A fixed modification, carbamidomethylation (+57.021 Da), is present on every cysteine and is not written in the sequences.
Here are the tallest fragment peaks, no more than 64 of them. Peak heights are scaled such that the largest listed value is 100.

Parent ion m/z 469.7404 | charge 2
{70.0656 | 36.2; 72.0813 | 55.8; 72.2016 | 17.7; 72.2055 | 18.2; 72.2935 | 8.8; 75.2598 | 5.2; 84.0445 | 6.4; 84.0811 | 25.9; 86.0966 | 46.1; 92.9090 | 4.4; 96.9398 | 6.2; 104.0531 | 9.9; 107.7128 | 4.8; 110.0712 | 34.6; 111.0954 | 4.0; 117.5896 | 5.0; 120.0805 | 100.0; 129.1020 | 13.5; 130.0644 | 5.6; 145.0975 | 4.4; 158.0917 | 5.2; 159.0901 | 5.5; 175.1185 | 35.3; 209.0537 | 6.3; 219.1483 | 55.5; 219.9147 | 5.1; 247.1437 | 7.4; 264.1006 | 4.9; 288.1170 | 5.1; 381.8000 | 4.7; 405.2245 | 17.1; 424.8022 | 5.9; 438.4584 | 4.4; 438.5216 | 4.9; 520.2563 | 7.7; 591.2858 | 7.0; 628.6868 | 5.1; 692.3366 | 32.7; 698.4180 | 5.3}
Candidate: FVTADMVR, 99%
Modifications: none; Precursor error: -3.1 ppm; Explained intensity: 53%; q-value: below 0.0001; From protein: Bifunctional protein FolD (folD, A0A0K2G8C4); Position in protein: 215-222; Measured neutral mass: 937.466 Da
Annotation: imm. V 72.0813, imm. M 104.0531, imm. F 120.0805, y(1)-NH3 158.0917, y(1) 175.1185, a(2) 219.1483, b(2) 247.1437, int. TAD 288.1170, y(3) 405.2245, y(4) 520.2563, y(5) 591.2858, y(6) 692.3366

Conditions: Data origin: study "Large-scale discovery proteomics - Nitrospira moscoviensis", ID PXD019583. Derived from Nitrospira moscoviensis. Sample conditions: run type: fraction series; strain: M-1; genome: NZ_CP011801.1; material: cells; medium: NOB mineral salts medium with nitrite; setting: membrane bioreactor, steady state; extract: soluble protein fraction, high pH reversed-phase fractionated; fraction: high pH fraction 6. For digestion, trypsin was used. Instrument = Q Exactive.